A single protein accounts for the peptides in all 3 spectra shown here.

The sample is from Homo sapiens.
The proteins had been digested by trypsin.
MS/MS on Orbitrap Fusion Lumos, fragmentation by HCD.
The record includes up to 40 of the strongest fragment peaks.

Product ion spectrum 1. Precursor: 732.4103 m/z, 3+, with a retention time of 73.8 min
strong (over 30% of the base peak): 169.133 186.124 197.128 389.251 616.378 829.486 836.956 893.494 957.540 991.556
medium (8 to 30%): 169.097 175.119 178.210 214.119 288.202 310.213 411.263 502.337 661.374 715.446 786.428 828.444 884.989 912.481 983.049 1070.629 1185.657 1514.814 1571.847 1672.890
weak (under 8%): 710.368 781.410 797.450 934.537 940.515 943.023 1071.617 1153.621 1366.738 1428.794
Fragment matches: 169.133 int(VP-CO) | 175.119 y_1 | 186.124 a_2 | 197.128 int(VP) | 214.119 b_2 | 288.202 y_2 | 310.213 int(PVI) | 389.251 y_3 | 411.263 int(PVIT) | 502.337 y_4 | 616.378 y_5 | 661.374 y_17+++ | 715.446 y_6 | 781.410 b_14-H2O++ | 786.428 y_13++ | 828.444 y_14-NH3++ | 829.486 y_7 | 836.956 y_14++ | 884.989 y_15-NH3++ | 893.494 y_15++ | 940.515 y_8-NH3 | 943.023 y_16++ | 957.540 y_8 | 983.049 y_17-NH3++ | 991.556 y_17++ | 1070.629 y_9 | 1185.657 y_10 | 1366.738 b_12 | 1514.814 y_12 | 1571.847 y_13 | 1672.890 y_14
Leading candidate: NVPVITGSK[GG]DLQNVNITLR (99%)

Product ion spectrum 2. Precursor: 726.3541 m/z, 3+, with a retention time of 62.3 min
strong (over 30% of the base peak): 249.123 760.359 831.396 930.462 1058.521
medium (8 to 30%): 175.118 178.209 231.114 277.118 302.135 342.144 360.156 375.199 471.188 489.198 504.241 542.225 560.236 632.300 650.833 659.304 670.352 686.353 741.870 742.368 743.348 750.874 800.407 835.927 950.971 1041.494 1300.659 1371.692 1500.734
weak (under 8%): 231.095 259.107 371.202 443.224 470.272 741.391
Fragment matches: 175.118 y_1 | 231.095 int(TE) | 249.123 a_2 | 259.107 b_2-H2O | 277.118 b_2 | 302.135 int(TEA) | 360.156 b_3-H2O | 371.202 int(K[GG]Q) | 375.199 y_3 | 443.224 int(EAK[GG]) | 470.272 int(K[GG]QV) | 489.198 b_4-H2O | 504.241 y_4 | 560.236 b_5-H2O | 632.300 y_5 | 650.833 y_10++ | 659.304 b_6-H2O | 686.353 y_11++ | 741.870 y_12-H2O++ | 742.368 y_12-H2O++ isotope | 750.874 y_12++ | 760.359 y_6 | 800.407 y_13++ | 831.396 y_7 | 835.927 y_14++ | 930.462 y_8 | 950.971 y_16++ | 1041.494 y_9-NH3 | 1058.521 y_9 | 1300.659 y_10 | 1371.692 y_11 | 1500.734 y_12
Leading candidate: EFTEAVEAK[GG]QVAQQEAER (99%)

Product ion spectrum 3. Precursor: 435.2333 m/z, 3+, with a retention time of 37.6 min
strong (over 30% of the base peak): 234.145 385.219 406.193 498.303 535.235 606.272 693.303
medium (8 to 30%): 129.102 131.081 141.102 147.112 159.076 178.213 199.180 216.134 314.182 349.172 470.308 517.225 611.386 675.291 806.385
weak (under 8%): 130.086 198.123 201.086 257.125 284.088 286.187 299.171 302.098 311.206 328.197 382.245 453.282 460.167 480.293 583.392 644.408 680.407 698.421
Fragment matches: 129.102 y_1-H2O | 130.086 y_1-NH3 | 131.081 int(SA-CO) | 147.112 y_1 | 159.076 int(SA) | 201.086 int(AE) | 216.134 y_2-H2O | 234.145 y_2 | 284.088 int(EGD-H2O) | 286.187 a_2 | 302.098 int(EGD) | 314.182 b_2 | 349.172 y_3 | 385.219 b_3 | 406.193 y_4 | 470.308 a_4 | 480.293 b_4-H2O | 498.303 b_4 | 517.225 y_5-H2O | 535.235 y_5 | 583.392 a_5 | 606.272 y_6 | 611.386 b_5 | 675.291 y_7-H2O | 680.407 b_6-H2O | 693.303 y_7 | 698.421 b_6 | 806.385 y_8
Leading candidate: K[GG]AAIISAEGDSK (99%)

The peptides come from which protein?
Prohibitin 1 (PHB1, P35232).

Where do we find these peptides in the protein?
NVPVITGSKDLQNVNITLR (75-93), EFTEAVEAKQVAQQEAER (178-195), KAAIISAEGDSK (208-219).

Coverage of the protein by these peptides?
That is 49 of 272 residues, so 18%.